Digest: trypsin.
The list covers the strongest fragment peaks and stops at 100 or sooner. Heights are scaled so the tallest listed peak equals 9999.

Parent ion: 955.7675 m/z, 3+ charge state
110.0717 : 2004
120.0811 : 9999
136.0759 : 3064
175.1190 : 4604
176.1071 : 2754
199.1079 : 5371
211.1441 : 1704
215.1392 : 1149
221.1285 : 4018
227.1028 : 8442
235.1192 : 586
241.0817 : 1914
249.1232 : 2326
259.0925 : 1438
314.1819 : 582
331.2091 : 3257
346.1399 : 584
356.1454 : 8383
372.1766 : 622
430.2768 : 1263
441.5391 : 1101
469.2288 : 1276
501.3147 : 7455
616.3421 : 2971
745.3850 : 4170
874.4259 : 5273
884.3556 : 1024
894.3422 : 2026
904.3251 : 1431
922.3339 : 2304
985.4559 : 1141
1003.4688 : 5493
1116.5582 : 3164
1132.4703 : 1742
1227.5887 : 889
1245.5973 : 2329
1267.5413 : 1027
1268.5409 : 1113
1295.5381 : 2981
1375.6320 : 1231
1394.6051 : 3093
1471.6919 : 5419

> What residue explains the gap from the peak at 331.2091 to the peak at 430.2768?
It works out to 99.0677, which fits valine (V) (residue mass 99.0684).

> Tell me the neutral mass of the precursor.
Using (m/z − 1.00728) × 3, the mass is 2864.281 Da.

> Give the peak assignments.
175.1190: y1 +R; 331.2091: y3 +GV; 430.2768: y4 +V; 501.3147: y5 +A; 616.3421: y6 +D; 745.3850: y7 +E; 874.4259: y8 +E; 1003.4688: y9 +E; 1116.5582: y10 +L; 1245.5973: y11 +E; 1471.6919: y13 +PE; 249.1232: b2 +FT; 922.3339: b8; 1132.4703: b10 +PL; 1295.5381: b11 +Y; 1394.6051: b12 +V; 314.1819: y3-NH3; 985.4559: y9-H2O; 1227.5887: y11-H2O; 346.1399: b3-H2O; 904.3251: b8-H2O; 221.1285: a2; 894.3422: a8; 1267.5413: a11; 199.1079: internal-PE-CO; 211.1441: internal-PL; 227.1028: internal-PE; 235.1192: internal-HP; 241.0817: internal-EE-H2O; 259.0925: internal-EE; 356.1454: internal-PEE; 372.1766: internal-EEL; 469.2288: internal-PEEL; 110.0717: immonium H; 120.0811: immonium F; 136.0759: immonium Y; 1268.5409: a11 M+1

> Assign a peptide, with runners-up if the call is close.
{"FTDSC(cam)SSHPLYVPEELEEEDAVGVR": "very high"}

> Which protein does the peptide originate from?
isopentenyl-diphosphate Delta-isomerase (LOC134484812, A0ABK0LDG6), residues 81 to 105 (shared; other genes: 5).

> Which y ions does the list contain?
y1, y3, y4, y5, y6, y7, y8, y9, y10, y11 and y13.

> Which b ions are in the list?
b2, b8, b10, b11 and b12.

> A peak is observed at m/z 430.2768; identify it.
m/z 430.2768 = y4; the last 4 residues (VGVR), charge 1+.